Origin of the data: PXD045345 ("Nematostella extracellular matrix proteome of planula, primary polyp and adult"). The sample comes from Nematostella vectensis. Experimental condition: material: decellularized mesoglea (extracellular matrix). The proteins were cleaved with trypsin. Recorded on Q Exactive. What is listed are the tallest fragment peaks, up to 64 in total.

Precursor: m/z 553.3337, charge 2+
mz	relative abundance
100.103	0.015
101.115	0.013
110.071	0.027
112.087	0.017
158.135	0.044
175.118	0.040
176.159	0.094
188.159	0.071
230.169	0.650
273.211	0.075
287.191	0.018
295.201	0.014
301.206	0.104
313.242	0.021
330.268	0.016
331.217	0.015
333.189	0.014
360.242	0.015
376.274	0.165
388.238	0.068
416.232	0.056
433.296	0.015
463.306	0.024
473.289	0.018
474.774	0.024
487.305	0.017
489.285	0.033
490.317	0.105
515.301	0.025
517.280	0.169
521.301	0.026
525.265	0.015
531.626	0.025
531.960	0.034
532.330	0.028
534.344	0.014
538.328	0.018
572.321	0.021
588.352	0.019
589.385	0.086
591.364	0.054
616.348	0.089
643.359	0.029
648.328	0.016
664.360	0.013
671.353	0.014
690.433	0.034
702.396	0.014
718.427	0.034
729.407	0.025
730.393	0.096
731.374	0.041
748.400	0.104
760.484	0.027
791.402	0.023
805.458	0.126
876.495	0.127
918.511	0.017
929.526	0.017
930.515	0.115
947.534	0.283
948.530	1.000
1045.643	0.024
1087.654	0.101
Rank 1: [TMT6plex]-GEVGASK[TMT6plex] (confidence 90%)
Chemical formula: C42[13C]8H86N10[15N]2O15; Precursor mass error: -1.5 ppm; Explained intensity: 27%; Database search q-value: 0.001; Protein: Band 7 domain-containing protein (NEMVEDRAFT_v1g160746, A7RMZ4); Observed mass: 1104.653 Da; Order taken from the database: none
Assignments: 230.17 cleaved tag | 287.19 b1 | 376.27 y1 | 388.24 a2 | 416.23 b2 | 463.31 y2 | 487.31 a3 | 515.30 b3 | 534.34 y3 | 572.32 b4 | 591.36 y4 | 643.36 b5 | 690.43 y5 | 702.40 a6 | 730.39 b6